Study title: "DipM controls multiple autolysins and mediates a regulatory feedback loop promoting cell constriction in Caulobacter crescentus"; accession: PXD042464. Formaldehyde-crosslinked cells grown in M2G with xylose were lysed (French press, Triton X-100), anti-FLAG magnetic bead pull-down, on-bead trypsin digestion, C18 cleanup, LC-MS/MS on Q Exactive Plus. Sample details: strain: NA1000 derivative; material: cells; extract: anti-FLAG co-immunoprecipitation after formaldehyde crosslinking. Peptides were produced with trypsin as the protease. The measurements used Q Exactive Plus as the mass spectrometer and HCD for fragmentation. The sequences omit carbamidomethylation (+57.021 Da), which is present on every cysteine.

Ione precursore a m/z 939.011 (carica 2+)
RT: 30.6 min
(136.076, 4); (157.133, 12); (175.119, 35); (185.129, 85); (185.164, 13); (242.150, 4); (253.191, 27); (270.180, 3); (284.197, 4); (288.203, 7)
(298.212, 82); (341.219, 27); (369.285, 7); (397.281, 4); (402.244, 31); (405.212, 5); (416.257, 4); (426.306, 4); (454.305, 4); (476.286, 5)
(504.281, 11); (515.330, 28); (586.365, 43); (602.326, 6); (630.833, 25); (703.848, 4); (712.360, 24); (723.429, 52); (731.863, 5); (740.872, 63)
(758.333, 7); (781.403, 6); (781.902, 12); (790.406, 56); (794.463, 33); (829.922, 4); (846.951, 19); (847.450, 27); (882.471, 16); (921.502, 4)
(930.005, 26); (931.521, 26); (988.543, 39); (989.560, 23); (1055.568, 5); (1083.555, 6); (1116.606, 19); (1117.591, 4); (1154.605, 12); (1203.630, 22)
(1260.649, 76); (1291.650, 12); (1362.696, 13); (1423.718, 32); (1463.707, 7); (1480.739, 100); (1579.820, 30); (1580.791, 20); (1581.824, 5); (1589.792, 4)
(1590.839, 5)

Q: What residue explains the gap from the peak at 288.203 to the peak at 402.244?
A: A gap of 114.041 fits asparagine (N), residue mass 114.043.

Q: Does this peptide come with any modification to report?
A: Negative.

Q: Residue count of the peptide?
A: It contains 18 residues.

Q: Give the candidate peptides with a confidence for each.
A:
* IAIVGYGSQGHAHALNLR: high

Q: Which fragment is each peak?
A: {"136.08": "imm Y", "157.13": "a_2", "175.12": "y_1", "185.13": "b_2", "270.18": "internal-IVG", "284.20": "internal-AIV", "288.20": "y_2", "298.21": "b_3", "341.22": "internal-LNL", "369.29": "a_4", "397.28": "b_4", "402.24": "y_3", "426.31": "a_5", "454.31": "b_5", "515.33": "y_4", "586.37": "y_5", "602.33": "y_11 2+", "630.83": "y_12 2+", "703.85": "y_13-NH3 2+", "712.36": "y_13 2+", "723.43": "y_6", "731.86": "y_14-H2O 2+", "740.87": "y_14 2+", "781.40": "y_15-H2O 2+", "781.90": "y_15-NH3 2+", "790.41": "y_15 2+", "794.46": "y_7", "846.95": "y_16 2+", "847.45": "y_16 2+ iso1", "882.47": "y_17 2+", "930.01": "precursor-H2O 2+", "931.52": "y_8", "988.54": "y_9", "1055.57": "a_11", "1083.56": "b_11", "1116.61": "y_10", "1154.61": "b_12", "1203.63": "y_11", "1260.65": "y_12", "1291.65": "b_13", "1362.70": "b_14", "1423.72": "y_13", "1463.71": "y_14-NH3", "1480.74": "y_14", "1579.82": "y_15", "1589.79": "b_16"}

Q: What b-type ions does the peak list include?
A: b2, b3, b4, b5, b11, b12, b13, b14 and b16.

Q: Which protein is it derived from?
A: Ketol-acid reductoisomerase (NADP(+)) (ilvC, B8GXW2), residues 19 to 36.

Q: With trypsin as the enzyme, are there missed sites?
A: Missed cleavages: none.

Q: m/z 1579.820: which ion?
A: The peak at m/z 1579.820 is the ion y_15, which here means the last 15 residues (VGYGSQGHAHALNLR), charge 1+.